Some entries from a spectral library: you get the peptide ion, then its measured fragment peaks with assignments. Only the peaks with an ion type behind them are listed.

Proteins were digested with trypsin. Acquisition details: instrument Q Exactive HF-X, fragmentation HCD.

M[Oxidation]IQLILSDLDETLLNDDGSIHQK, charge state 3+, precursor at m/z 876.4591
233.135	1000 a2
389.190	668 b3
1013.477	509 y9
1126.562	421 y10
502.274	413 b4
261.130	408 b2
615.362	277 b5
1007.006	252 y18++
412.236	225 y3
950.457	202 y17++
355.237	184 IQL internal
1239.635	180 y11
101.073	173 Imm-Q
201.127	170 LS internal
242.153	169 IQ internal
1063.553	169 y19++
669.382	169 y6
899.433	161 y8
784.406	161 y7
1175.611	155 y21-NH3++
229.121	153 DL internal
1340.708	144 y12
438.278	135 b4-CH4SO
1120.080	130 y20++
325.190	129 b3-CH4SO
728.441	118 b6
227.177	102 LI internal
147.114	101 y1
996.439	94 y9-NH3
587.365	92 a5
275.173	90 y2
199.183	86 LI-CO internal
129.104	85 y1-H2O
258.149	85 y2-NH3
1584.769	83 y14
906.940	83 y16++
ID confidence: secure